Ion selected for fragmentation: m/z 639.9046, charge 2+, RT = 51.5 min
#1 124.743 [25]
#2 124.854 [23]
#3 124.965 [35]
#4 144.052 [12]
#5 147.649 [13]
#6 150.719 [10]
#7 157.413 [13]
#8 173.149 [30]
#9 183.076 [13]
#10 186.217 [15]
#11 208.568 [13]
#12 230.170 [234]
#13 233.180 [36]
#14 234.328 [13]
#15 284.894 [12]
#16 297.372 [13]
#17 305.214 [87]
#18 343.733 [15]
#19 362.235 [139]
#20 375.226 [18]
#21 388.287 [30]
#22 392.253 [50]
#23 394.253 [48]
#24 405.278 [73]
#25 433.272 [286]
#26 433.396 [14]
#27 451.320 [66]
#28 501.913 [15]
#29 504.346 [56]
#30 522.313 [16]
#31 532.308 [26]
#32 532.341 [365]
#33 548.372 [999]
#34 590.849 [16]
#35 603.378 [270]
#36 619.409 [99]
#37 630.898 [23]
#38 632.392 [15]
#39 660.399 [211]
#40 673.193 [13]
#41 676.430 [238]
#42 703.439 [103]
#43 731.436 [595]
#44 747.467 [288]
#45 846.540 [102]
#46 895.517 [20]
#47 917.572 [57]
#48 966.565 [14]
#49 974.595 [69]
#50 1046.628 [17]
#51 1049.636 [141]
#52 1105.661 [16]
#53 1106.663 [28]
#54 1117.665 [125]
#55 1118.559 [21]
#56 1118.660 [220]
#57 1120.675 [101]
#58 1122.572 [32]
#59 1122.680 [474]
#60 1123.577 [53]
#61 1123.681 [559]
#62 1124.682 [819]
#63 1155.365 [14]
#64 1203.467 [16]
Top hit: [+304.2071]-GAVAGAPK[+304.2071]
Confidence in the match: 99%
Modified residues: a TMTpro tag on the N-terminus and a TMTpro tag on K8; Error: -0.5 ppm; Matched intensity: 54%; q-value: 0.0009; Protein match: Nestin (NES, P48681); Observed mass: 1277.795 Da; Residues whose order the peaks leave open: none
Fragment ions: whole tag 305.214, b1+ 362.235, a2+ 405.278, b2+ 433.272, y1+ 451.320, a3+ 504.346, b3+ 532.341, y2+ 548.372, b4+ 603.378, y3+ 619.409, parent-H2O++ 630.898, b5+ 660.399, y4+ 676.430, a6+ 703.439, b6+ 731.436, y5+ 747.467, y6+ 846.540, y7+ 917.572

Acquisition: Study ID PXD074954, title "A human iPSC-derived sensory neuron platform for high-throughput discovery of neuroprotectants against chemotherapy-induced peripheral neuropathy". This one is from Homo sapiens. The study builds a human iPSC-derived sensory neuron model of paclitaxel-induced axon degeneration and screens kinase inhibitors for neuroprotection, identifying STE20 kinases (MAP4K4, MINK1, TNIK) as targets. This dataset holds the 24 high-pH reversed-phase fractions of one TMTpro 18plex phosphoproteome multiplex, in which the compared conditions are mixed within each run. Recorded for this sample: run type: fraction series; extract: Fe-NTA phosphopeptide enrichment; fraction: 2. The enzyme used for digestion was trypsin. Peptides were fragmented with HCD and the spectra were recorded on Orbitrap Ascend.